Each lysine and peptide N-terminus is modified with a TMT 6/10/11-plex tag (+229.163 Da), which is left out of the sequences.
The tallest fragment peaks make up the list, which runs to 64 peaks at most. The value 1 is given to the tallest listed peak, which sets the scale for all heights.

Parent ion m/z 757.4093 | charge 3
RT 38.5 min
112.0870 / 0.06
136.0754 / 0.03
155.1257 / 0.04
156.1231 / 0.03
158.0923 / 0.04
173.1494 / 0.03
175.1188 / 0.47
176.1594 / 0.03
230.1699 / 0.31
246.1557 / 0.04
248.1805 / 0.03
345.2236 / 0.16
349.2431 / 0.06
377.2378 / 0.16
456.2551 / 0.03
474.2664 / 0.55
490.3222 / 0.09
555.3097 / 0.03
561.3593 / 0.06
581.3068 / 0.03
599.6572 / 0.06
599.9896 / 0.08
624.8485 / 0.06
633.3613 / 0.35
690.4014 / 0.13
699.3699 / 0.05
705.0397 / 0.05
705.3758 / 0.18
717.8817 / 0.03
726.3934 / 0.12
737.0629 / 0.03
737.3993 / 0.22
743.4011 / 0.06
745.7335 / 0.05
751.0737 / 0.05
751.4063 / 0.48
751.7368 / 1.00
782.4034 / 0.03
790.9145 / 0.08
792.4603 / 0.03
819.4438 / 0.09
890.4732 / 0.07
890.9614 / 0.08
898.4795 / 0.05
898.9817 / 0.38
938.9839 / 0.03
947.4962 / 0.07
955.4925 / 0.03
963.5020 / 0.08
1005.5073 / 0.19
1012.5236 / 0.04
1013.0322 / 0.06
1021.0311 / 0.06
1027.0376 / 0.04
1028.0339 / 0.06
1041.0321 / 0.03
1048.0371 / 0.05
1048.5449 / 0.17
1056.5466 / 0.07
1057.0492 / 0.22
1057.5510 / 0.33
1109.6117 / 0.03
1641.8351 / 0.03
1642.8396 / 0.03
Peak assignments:
- 175.1188: y1 +R
- 246.1557: y2 +A
- 345.2236: y3 +V
- 474.2664: y4 +E
- 1109.6117: y7 +KYD
- 555.3097: y7^2
- 633.3613: y8^2 +R
- 726.3934: y10^2 +AD
- 790.9145: y11^2 +E
- 890.9614: y13^2 +AE
- 947.4962: y14^2 +L
- 377.2378: b1 +F
- 490.3222: b2 +L
- 561.3593: b3 +A
- 690.4014: b4 +E
- 819.4438: b5 +E
- 890.4732: b6 +A
- 1005.5073: b7 +D
- 581.3068: b8^2 +R
- 898.9817: b11^2 +KYD
- 963.5020: b12^2 +E
- 1013.0322: b13^2 +V
- 158.0923: y1-NH3
- 456.2551: y4-H2O
- 624.8485: y8-NH3^2
- 717.8817: y10-NH3^2
- 782.4034: y11-NH3^2
- 938.9839: y14-NH3^2
- 349.2431: a1
- 751.4063: p-H2O^3
- 751.7368: p-NH3^3
- 792.4603: internal DRKY
- 112.0870: R-NH3 immonium
- 136.0754: Y immonium
- 230.1699: intact tag
Candidates:
  FLAEEADRKYDEVAR	firm
Mods: only the fixed ones
Monoisotopic mass: 2269.2108 Da
Mass error: -2.1 ppm
Intensity explained: 72%
Cleavages seen: 12 of 14
Order not fixed by the main ion series: K9-D11

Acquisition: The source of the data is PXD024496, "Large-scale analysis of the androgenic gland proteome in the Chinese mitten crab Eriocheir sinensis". Sample species: Eriocheir sinensis. Experimental condition: material: androgenic gland. The protease used was trypsin. Data were collected with HCD fragmentation on Q Exactive HF.